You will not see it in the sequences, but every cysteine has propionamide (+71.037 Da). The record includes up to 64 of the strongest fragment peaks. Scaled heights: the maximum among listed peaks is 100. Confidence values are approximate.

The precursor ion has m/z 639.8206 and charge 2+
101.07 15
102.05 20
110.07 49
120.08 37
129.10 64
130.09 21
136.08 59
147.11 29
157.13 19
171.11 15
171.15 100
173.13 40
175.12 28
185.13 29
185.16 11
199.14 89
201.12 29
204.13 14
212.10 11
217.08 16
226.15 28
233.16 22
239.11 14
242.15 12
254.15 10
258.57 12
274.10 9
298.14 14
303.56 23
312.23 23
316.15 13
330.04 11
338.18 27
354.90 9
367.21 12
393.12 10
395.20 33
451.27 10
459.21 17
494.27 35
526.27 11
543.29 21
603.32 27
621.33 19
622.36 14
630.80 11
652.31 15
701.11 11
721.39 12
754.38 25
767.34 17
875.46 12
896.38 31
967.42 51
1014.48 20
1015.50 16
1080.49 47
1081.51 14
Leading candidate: VVLAEDCW(diox)LK
Probability correct: 90%
Formula: C57H91N13O18S
Error: -4.6 ppm
Matched intensity: 36%
Backbone bonds with an ion: 6 of 9
Source protein: Guanidino acid hydrolase, mitochondrial (AGMAT, A0A3Q1N858)
Species: Bos taurus
Measured neutral mass: 1277.627 Da
Order not fixed by the main ion series: C7-L9
Annotated peaks:
147.11	y1
652.31	y4
767.34	y5
896.38	y6
967.42	y7
1080.49	y8
199.14	b2
312.23	b3
129.10	y1-H2O
130.09	y1-NH3
171.15	a2
102.05	imm. E

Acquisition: Origin (species): Bos taurus. Digestion of the proteins employed trypsin. Measured on Q Exactive HF.